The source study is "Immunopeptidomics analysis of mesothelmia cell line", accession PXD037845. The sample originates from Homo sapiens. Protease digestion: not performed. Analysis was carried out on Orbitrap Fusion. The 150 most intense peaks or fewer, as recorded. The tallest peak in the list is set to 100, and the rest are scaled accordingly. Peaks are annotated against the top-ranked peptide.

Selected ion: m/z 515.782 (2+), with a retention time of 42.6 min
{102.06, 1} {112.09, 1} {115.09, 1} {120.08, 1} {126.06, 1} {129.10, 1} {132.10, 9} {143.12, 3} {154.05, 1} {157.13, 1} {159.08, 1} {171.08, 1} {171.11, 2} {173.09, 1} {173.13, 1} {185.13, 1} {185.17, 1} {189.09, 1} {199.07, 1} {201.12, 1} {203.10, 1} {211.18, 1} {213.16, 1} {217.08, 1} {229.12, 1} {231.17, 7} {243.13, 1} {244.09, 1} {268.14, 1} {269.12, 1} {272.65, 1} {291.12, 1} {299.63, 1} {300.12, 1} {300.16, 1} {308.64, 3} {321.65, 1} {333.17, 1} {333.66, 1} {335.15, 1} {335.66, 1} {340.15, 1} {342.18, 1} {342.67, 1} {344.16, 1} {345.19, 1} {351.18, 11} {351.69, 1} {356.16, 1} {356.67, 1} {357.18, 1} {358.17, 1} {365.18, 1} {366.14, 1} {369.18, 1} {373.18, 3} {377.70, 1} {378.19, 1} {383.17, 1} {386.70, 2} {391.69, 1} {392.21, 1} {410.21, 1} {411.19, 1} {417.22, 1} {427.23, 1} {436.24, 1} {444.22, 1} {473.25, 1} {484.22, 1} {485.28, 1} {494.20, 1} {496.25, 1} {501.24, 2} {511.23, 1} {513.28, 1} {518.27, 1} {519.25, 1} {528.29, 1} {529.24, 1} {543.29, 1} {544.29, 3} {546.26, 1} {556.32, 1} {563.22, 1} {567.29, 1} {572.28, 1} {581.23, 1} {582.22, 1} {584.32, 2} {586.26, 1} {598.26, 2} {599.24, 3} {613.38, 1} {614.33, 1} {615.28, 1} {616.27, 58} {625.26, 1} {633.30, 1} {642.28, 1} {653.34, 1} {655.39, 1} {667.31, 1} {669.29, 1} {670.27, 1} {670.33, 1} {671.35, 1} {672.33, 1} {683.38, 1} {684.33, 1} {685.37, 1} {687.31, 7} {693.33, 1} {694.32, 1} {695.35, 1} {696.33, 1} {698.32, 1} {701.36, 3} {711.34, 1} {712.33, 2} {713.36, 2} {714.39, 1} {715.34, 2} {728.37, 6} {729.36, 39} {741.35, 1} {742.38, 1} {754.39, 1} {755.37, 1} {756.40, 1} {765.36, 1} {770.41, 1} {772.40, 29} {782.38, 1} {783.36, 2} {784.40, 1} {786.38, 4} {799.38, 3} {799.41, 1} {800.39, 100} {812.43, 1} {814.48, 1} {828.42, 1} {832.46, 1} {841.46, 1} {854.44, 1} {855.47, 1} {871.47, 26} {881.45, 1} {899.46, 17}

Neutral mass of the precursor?
That works out to 1029.549 Da: (m/z − 1.00728) × 2.

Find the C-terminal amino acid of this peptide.
Residue: leucine or isoleucine (L/I).

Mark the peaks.
102.06 [imm(E)]; 112.09 [imm(R-NH3)]; 132.10 [y1]; 143.12 [int. AV-CO]; 157.13 [int. IA-CO]; 171.11 [int. AV]; 185.13 [int. IA]; 189.09 [a2]; 199.07 [b2-H2O]; 201.12 [int. DI-CO]; 213.16 [y2-H2O]; 217.08 [b2]; 229.12 [int. DI]; 231.17 [y2]; 244.09 [int. QD]; 299.63 [b5-H2O^2]; 300.12 [b5-NH3^2]; 300.16 [int. DIA]; 308.64 [b5^2]; 345.19 [a3]; 356.16 [b3-NH3]; 356.67 [b6-NH3^2]; 357.18 [int. QDI]; 365.18 [b6^2]; 373.18 [b3]; 391.69 [b7-H2O^2]; 473.25 [a4]; 484.22 [b4-NH3]; 501.24 [b4]; 513.28 [int. RQDI]; 529.24 [int. ERQD]; 598.26 [b5-H2O]; 599.24 [b5-NH3]; 616.27 [b5]; 701.36 [a6]; 711.34 [b6-H2O]; 712.33 [b6-NH3]; 729.36 [b6]; 772.40 [a7]; 782.38 [b7-H2O]; 783.36 [b7-NH3]; 800.39 [b7]; 814.48 [y7]; 871.47 [a8]; 881.45 [b8-H2O]; 899.46 [b8]

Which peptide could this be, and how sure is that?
{"SERQDIAVI": "high"}

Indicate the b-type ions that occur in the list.
b2, b3, b4, b5, b6, b7 and b8.

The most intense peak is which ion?
What appears at m/z 800.39 is b7, namely the first 7 residues (SERQDIA), charge 1+.